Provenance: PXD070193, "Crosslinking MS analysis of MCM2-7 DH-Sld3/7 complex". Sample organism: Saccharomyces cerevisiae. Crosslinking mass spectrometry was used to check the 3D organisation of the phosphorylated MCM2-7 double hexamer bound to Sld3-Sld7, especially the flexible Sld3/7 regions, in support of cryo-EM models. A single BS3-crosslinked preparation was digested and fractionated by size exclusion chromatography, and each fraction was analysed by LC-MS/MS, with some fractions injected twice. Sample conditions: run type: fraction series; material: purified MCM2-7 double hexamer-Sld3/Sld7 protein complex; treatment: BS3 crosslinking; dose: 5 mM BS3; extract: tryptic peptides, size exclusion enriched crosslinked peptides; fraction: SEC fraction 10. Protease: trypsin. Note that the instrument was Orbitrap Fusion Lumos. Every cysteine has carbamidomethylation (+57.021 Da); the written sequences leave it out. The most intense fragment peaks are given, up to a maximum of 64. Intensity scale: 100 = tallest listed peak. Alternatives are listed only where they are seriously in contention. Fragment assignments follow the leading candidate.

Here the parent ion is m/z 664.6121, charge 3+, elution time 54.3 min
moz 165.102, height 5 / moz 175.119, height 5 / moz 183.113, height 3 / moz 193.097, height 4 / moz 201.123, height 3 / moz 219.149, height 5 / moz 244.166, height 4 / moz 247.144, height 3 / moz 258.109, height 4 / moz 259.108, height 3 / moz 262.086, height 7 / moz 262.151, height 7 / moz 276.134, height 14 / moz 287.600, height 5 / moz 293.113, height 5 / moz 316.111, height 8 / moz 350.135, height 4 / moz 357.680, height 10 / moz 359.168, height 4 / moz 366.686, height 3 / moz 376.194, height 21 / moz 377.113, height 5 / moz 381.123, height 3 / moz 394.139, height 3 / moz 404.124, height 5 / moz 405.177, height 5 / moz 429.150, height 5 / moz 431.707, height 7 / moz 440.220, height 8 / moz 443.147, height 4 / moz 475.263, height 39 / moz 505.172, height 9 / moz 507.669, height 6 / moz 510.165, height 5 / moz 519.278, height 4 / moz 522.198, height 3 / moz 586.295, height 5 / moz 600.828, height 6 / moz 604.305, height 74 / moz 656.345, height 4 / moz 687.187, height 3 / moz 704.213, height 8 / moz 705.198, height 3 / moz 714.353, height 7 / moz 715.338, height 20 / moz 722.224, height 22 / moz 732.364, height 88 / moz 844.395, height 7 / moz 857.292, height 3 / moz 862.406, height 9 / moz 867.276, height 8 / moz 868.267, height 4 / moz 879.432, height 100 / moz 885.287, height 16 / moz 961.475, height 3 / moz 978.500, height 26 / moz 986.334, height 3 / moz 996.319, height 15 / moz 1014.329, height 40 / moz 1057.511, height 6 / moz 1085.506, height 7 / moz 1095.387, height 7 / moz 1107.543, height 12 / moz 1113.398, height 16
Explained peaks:
y1 175.119
y2 262.151
y3 376.194
y4 475.263
y5 604.305
y6 732.364
y6 2+ 366.686
y7 879.432
y7 2+ 440.220
y8 978.500
y9 1107.543
b2 262.086
b3 377.113
b4 505.172
b6 722.224
b7 885.287
b8 1014.329
b9 1113.398
y3-NH3 359.168
y5-H2O 586.295
y6-H2O 714.353
y6-NH3 715.338
y6-H2O 2+ 357.680
y7-NH3 862.406
y7-NH3 2+ 431.707
y8-NH3 961.475
b6-H2O 704.213
b6-NH3 705.198
b7-H2O 867.276
b7-NH3 868.267
b8-H2O 996.319
b9-H2O 1095.387
a7 857.292
a8 986.334
internal-VF-CO 219.149
internal-VF 247.144
internal-QE 258.109
internal-FQ 276.134
internal-YE 293.113
internal-GYE 350.135
internal-CGY 381.123
internal-CDQ 404.124
internal-FQE 405.177
internal-CGYE 510.165
Top candidate: TCDQCGYEVFQEVNSR
Assignment confidence: 99%
Formula: C81H122N24O31S2 | Calculated monoisotopic mass: 1990.8149 Da | Precursor mass error: -0.2 ppm | Intensity explained: 88% | Cleavages seen: 13 of 15 | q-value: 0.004 | Cleavage: one end was not made by the enzyme | Residues whose order the peaks leave open: T1-C2, C5-G6